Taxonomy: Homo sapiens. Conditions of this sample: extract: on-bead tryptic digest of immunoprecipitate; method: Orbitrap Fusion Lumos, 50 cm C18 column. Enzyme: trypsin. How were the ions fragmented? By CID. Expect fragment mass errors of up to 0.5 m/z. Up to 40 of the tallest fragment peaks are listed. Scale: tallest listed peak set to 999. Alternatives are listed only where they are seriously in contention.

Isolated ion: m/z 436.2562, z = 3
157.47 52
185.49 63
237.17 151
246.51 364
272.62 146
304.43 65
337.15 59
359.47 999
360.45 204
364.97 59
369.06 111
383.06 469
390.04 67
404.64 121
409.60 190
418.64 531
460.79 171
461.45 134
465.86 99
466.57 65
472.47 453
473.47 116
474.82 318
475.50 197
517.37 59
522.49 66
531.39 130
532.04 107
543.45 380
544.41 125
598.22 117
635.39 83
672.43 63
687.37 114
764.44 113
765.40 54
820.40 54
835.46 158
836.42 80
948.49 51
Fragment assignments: 359.47 -> y3 | 418.64 -> b8++ | 472.47 -> y4 | 246.51 -> y2 | 474.82 -> b9++ | 360.45 -> y3 iso1 | 409.60 -> b8-H2O++ | 460.79 -> y8++ | 835.46 -> b8 | 531.39 -> b10++ | 473.47 -> y4 iso1 | 465.86 -> b9-H2O++ | 836.42 -> b8 iso1 | 522.49 -> b10-H2O++ | 948.49 -> b9
Peptide call: VGDDVLVHLLAR
Assignment confidence: 98%
PTMs: none
Chemical formula: C58H99N17O17
Theoretical neutral mass: 1305.7405 Da
Precursor error: +4.8 ppm
Backbone bonds with an ion: 4 of 11
Protein: Telomerase reverse transcriptase (TERT, O14746)
Protein positions: 144-155